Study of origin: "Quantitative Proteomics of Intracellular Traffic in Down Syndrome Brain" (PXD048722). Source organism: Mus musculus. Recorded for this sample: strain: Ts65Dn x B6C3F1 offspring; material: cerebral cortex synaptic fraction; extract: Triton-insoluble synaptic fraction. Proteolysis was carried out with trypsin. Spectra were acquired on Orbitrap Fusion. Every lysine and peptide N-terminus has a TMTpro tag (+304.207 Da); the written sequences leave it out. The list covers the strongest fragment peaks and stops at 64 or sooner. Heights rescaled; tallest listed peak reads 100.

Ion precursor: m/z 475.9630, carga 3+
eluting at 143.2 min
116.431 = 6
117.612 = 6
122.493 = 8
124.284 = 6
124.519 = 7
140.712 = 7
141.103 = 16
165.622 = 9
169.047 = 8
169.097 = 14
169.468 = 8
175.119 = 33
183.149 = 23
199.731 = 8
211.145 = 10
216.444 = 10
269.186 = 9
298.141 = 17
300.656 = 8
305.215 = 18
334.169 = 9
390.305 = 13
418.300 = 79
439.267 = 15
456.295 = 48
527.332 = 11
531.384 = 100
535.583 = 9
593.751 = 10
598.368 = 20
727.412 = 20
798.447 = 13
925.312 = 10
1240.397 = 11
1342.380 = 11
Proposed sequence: LLPAEAAPLAR
Match probability: 99%
Modified residues: only the fixed ones
Elemental formula: C59[13C]7H113N15[15N]2O17
Monoisotopic mass: 1424.8676 Da
Bonds covered: 8 of 10
Source protein: Protoporphyrinogen oxidase (Ppox, P51175)
Taxon: Mus musculus
Precursor neutral mass: 1424.867 Da
Order taken from the database: P8-A10
Fragment annotation:
internal-PA-CO 141.10
internal-PA 169.10
y1 175.12
internal-LP-CO 183.15
internal-LP 211.15
internal-PAE 298.14
tag ion 305.22
a1 390.31
b1 418.30
y4-NH3 439.27
y4 456.30
y5 527.33
b2 531.38
y6 598.37
y7 727.41
y8 798.45